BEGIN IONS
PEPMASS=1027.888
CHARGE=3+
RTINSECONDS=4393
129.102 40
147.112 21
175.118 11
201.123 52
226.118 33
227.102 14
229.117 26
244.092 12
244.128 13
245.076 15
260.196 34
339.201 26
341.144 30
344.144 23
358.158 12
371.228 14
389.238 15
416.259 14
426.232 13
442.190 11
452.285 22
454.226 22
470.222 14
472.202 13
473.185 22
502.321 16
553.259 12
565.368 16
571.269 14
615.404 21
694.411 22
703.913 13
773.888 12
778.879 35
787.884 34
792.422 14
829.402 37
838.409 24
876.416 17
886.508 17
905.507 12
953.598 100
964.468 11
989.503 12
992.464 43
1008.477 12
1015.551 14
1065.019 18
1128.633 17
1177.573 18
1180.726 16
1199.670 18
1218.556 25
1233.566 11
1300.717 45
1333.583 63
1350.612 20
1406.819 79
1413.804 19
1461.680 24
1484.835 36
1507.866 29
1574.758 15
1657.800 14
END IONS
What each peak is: 147.112 -> y1 +K; 260.196 -> y2 +L; 389.238 -> y3 +Q(deam); 502.321 -> y4 +L; 615.404 -> y5 +L; 953.598 -> y8 +PQI; 1180.726 -> y10 +NL; 1406.819 -> y12 +PE; 703.913 -> y12++; 1507.866 -> y13 +T; 229.117 -> b2 +DL; 344.144 -> b3 +D; 473.185 -> b4 +E; 829.402 -> b7 +LSR; 992.464 -> b8 +Y; 1218.556 -> b10 +PE; 1333.583 -> b11 +D; 1461.680 -> b12 +K; 1574.758 -> b13 +I; 787.884 -> b13++; 838.409 -> b14++ +T; 1008.477 -> b17++ +PEN; 1065.019 -> b18++ +L; 1177.573 -> b20++ +PQ; 129.102 -> y1-H2O; 371.228 -> y3-H2O; 778.879 -> b13-H2O++; 1657.800 -> b14-H2O; 201.123 -> a2; 964.468 -> a8; 226.118 -> int PQ; 227.102 -> int PE; 244.092 -> int EN; 244.128 -> int DK; 245.076 -> int DE; 339.201 -> int LPQ; 341.144 -> int PEN; 358.158 -> int LDE; 442.190 -> int TPEN; 452.285 -> int LPQI; 454.226 -> int PENL; 470.222 -> int PEDK; 565.368 -> int PQILL; 694.411 -> int PQILLQ(deam)
Call: DLDELSRYPEDKITPENLPQILLQ(deam)LK
Reliability: 99%
Alternatives: none close
PTMs: deamidation on Q24 | Calculated mass: 3080.6281 Da | Protein: Matrin-3 (MATR3, P43243) | Position in protein: 121-146 | Taxon: Homo sapiens

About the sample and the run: Sampled organism(s): Homo sapiens. Sample conditions: clinical group: histologically normal; time: fetal; material: heart; extract: basic reversed-phase peptide fractionation; method: basic reversed-phase fractionation, LTQ Orbitrap Elite; fraction: 29. Proteins were proteolysed with trypsin. The peptide ions were fragmented by HCD.